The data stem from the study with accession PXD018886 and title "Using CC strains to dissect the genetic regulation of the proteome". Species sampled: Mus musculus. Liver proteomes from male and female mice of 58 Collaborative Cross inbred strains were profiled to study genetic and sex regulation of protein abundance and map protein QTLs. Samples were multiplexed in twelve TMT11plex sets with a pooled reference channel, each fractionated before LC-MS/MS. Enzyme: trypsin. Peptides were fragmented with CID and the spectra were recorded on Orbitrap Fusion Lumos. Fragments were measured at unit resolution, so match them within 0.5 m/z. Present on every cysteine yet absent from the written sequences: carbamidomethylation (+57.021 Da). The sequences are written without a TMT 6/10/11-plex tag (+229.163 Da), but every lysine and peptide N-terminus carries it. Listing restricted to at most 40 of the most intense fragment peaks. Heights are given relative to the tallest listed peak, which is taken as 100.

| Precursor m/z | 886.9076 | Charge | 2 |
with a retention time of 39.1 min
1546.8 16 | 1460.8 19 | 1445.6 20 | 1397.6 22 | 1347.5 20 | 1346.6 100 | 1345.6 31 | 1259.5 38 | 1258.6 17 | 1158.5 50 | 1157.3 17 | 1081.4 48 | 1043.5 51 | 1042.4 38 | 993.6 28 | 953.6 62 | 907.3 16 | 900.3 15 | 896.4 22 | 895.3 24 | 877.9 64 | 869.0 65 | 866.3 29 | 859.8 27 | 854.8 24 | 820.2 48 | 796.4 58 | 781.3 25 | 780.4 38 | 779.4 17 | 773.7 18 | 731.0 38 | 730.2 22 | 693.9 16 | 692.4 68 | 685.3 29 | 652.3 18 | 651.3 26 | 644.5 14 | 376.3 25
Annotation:
b4 692.4
b5 779.4
y6 820.2
b6 866.3
precursor-H2O++ 877.9
y7 907.3
b7 953.6
y9 1081.4
b11 1460.8
Peptide call: VYTVSSSPSCYMY
Est. probability: 0.90
Also possible: -
Modified residues: only the fixed ones
Formula: C76[13C]4H118N15[15N]O25S2
Calculated mass: 1771.8000 Da
Error: +0.4 ppm
Share of listed intensity explained: 28%
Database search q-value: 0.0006
Species: Mus musculus
Measured neutral mass: 1771.801 Da
Cleavage: one end was not made by the enzyme